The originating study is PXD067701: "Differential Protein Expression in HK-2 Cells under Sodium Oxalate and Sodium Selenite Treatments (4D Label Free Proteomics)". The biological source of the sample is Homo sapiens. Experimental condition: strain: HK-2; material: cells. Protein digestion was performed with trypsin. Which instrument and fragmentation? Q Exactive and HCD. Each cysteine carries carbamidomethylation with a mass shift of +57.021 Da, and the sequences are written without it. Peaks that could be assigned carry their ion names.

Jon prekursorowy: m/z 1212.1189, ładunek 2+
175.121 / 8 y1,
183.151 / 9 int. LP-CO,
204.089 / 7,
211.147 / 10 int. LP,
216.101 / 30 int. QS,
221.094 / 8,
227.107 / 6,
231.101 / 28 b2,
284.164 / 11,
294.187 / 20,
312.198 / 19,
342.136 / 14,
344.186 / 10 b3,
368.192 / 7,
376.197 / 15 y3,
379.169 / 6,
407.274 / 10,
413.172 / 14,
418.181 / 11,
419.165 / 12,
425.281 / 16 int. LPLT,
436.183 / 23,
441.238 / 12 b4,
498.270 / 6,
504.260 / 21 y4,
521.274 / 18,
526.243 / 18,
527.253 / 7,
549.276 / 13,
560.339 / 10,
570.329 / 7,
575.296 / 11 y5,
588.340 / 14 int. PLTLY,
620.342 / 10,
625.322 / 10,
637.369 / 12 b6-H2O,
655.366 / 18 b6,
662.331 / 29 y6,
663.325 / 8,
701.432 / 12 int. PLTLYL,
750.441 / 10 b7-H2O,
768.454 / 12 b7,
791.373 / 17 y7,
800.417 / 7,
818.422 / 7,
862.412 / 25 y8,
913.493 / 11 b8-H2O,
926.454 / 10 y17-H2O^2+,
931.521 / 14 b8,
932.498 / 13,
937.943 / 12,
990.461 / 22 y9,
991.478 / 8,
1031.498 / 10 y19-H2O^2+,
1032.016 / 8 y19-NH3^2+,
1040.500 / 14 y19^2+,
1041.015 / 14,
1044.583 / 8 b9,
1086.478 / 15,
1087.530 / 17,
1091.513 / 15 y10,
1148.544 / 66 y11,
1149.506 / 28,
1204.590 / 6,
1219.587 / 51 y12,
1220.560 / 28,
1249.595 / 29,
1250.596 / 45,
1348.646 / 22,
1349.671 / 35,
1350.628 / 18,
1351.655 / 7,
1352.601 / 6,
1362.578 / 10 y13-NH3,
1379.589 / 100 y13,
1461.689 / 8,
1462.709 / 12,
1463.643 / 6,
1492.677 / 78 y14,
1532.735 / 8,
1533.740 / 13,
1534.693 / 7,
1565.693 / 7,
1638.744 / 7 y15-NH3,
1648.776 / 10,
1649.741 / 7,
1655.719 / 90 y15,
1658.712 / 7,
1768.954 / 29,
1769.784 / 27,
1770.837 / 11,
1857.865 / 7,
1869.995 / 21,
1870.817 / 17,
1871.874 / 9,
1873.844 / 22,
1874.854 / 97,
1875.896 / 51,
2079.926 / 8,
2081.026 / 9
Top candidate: TELPLTLYLCAGTQAESAQSNR (confidence 99%)
Precursor mass error: +17.9 ppm | Explained intensity: 46% | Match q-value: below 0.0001 | Protein: Glutamate-rich WD repeat-containing protein 1 (GRWD1, Q9BQ67) | Location: 81-102 | Protein's organism: Homo sapiens | Measured neutral mass: 2422.223 Da